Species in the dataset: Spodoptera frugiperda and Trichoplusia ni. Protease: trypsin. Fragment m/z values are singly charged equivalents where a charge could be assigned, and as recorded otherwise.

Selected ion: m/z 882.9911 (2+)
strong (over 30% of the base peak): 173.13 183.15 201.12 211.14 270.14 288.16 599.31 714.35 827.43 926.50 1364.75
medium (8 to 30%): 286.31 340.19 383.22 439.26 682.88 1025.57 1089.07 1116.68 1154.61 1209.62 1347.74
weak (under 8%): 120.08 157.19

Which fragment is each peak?
| m/z | ion |
|---|---|
| 599.31 | y5 |
| 714.35 | y6 +N(deam) |
| 827.43 | y7 +L |
| 926.50 | y8 +V |
| 1025.57 | y9 +V |
| 1154.61 | y10 +E |
| 1364.75 | y12 +PL |
| 682.88 | y12^2 |
| 201.12 | b2 +SI |
| 288.16 | b3 +S |
| 1347.74 | y12-NH3 |
| 270.14 | b3-H2O |
| 383.22 | b4-H2O |
| 173.13 | a2 |
| 183.15 | internal LP-CO |
| 211.14 | internal LP |
| 340.19 | internal PLE |
| 439.26 | internal PLEV |

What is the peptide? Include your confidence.
  SISLPLEVVLN(deam)HSEVK: high, 98%

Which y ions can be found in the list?
y5, y6, y7, y8, y9, y10 and y12.

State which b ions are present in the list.
b2 and b3.